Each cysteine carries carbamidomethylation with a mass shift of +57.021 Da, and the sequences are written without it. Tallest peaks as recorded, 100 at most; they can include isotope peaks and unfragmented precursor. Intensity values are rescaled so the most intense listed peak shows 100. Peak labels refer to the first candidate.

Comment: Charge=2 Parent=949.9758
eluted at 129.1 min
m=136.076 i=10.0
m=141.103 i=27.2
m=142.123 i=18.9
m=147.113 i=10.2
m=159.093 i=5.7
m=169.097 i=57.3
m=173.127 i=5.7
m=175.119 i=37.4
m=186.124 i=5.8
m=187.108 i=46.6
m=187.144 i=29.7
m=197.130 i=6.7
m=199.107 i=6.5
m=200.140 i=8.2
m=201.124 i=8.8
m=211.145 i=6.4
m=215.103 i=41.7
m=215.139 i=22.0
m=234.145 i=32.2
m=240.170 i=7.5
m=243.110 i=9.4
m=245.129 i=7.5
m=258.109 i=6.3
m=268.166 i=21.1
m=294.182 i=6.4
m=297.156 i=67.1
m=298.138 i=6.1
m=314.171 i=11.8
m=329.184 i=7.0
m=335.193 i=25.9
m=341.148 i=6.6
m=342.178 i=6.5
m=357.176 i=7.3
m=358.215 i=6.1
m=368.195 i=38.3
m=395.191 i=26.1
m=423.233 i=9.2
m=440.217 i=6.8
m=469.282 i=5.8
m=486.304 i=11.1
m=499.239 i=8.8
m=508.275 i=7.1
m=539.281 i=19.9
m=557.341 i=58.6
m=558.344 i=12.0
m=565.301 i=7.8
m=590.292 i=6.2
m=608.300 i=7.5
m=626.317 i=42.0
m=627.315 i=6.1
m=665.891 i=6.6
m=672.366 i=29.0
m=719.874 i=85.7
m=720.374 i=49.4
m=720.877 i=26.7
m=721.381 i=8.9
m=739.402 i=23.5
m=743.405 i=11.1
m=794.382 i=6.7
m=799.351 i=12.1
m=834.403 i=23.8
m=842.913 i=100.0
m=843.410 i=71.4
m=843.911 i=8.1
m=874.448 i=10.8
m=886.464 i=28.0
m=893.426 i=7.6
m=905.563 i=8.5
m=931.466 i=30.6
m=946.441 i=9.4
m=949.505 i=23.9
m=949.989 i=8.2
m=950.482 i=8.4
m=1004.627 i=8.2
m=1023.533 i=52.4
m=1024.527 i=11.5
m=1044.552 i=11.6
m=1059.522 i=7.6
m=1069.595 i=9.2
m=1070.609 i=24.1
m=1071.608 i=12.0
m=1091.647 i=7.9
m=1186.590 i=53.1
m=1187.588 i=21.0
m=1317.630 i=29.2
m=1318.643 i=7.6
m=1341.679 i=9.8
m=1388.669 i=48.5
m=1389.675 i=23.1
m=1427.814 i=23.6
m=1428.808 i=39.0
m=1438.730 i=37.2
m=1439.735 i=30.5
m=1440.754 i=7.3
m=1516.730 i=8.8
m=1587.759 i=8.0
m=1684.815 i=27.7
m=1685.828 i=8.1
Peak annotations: 147.113 y1 +K, 234.145 y2 +S, 335.193 y3 +T, 539.281 y5 +GF, 626.317 y6 +S, 739.402 y7 +L, 886.464 y8 +F, 1023.533 y9 +H, 1186.590 y10 +Y, 1317.630 y11 +M, 1388.669 y12 +A, 1516.730 y13 +Q, 1587.759 y14 +A, 794.382 y14++, 1684.815 y15 +P, 842.913 y15++, 893.426 y16++ +T, 215.139 b2 +LT, 608.300 y6-H2O, 834.403 y15-NH3++, 197.130 b2-H2O, 294.182 b3-H2O, 565.301 b6-NH3, 187.144 a2, 297.156 internal-PAQ, 368.195 internal-PAQA, 136.076 Y immonium, 627.315 y6 13C, 843.410 y15++ 13C, 843.911 y15++ 13C2, 1187.588 y10 13C, 1318.643 y11 13C, 1389.675 y12 13C, 1685.828 y15 13C
Proposed peptide: LTPAQAMYHFLSGFTSK, probability 0.99
Modifications: none | Elemental formula: C88H131N21O24S | Mass error: -1.4 ppm | Bonds covered: 15 of 16 | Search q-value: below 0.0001

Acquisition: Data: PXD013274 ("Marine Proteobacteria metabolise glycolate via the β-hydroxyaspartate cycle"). The sample derives from Paracoccus denitrificans PD1222. The sample: strain: PD1222; material: cells; time: mid-exponential phase; extract: SDS lysate, tryptic peptides (SP3). Proteins were subjected to digestion with trypsin. Instrument: Q Exactive.